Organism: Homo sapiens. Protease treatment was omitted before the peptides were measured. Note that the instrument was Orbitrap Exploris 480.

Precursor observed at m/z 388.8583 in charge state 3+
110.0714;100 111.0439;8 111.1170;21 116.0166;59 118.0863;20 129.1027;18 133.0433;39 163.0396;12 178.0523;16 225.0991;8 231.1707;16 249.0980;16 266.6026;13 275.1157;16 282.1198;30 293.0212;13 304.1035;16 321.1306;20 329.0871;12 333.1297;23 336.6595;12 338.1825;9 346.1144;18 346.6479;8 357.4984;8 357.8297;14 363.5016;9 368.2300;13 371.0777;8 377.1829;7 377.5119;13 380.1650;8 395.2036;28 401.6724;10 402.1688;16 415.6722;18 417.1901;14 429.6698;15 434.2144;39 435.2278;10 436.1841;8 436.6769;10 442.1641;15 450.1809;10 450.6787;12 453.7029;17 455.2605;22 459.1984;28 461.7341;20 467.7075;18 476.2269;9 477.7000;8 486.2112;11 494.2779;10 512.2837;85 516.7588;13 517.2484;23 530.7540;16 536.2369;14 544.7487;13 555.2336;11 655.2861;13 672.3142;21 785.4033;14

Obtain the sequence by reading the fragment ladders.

Precursor m/z 388.8583 at 3+ works out to 1163.553 Da neutral mass.

y ions: C-terminus first, starting mass water plus a proton (19.018):
y1 118.0863: +99.0685 = V
y2 231.1707: +113.0844 = L/I
y3 368.2300: +137.0593 = H
y4 455.2605: +87.0305 = S
y5 512.2837: +57.0232 = G
y6 672.3142: +160.0305 = C(+57.02)
y7 785.4033: +113.0891 = L/I
Going from the last y ion to the whole peptide (MH+): 379.16 = residues left unassigned

Partial sequence: <379.16>LC[Carbamidomethyl]GSHLV. Leu and Ile weigh the same, so both are written L.

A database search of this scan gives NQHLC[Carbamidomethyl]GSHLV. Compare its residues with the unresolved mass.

NQH accounts for the 379.16 gap (calc. 379.160).
Its calculated mass is 1163.551 Da, and the precursor gives 1163.553.

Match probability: 0.99
Assignments: {"118.0863": "y1", "231.1707": "y2", "368.2300": "y3", "455.2605": "y4", "512.2837": "y5", "672.3142": "y6", "336.6595": "y6²⁺", "785.4033": "y7", "461.7341": "y8²⁺", "380.1650": "b3", "467.7075": "b8²⁺", "494.2779": "y5-H2O", "516.7588": "y9-H2O²⁺", "517.2484": "y9-NH3²⁺", "225.0991": "b2-H2O", "476.2269": "b4-NH3", "346.6479": "b6-H2O²⁺", "282.1198": "int. GSH", "338.1825": "int. SHL", "395.2036": "int. GSHL", "110.0714": "Imm-H", "133.0433": "Imm-C(cam)"}